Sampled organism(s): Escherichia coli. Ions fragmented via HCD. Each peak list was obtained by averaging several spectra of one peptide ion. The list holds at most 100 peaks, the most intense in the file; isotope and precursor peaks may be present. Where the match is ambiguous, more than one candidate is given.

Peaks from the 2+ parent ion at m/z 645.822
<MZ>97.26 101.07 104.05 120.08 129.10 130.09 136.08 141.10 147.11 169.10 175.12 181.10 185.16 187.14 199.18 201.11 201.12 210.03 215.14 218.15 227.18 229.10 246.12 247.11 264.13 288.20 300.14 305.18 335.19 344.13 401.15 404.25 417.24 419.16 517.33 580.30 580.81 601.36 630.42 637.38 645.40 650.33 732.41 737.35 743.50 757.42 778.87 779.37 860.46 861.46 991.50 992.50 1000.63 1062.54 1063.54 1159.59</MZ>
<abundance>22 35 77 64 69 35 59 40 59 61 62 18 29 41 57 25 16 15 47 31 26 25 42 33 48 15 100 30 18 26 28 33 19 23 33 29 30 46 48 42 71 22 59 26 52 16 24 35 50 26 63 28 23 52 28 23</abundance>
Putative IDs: {"MPAMQMALLER": 0.99}
Modifications: none
Elemental formula: C54H95N15O15S3
Calculated mass: 1289.6294 Da
Intensity explained: 36%
Cleavages seen: 8 of 10
Source protein: HTH-type transcriptional regulator XapR (xapR, P23841)
Order not shown by the fragments: A7-L8, L9-E10
Ion assignments: {"101.07": "Imm-Q", "104.05": "Imm-M", "175.12": "y1", "201.11": "a2", "229.10": "b2", "300.14": "b3", "417.24": "y3", "580.30": "y10²⁺", "580.81": "y10²⁺ 13C", "601.36": "y5", "732.41": "y6", "860.46": "y7", "861.46": "y7 13C", "991.50": "y8", "992.50": "y8 13C", "1062.54": "y9", "1063.54": "y9 13C", "1159.59": "y10"}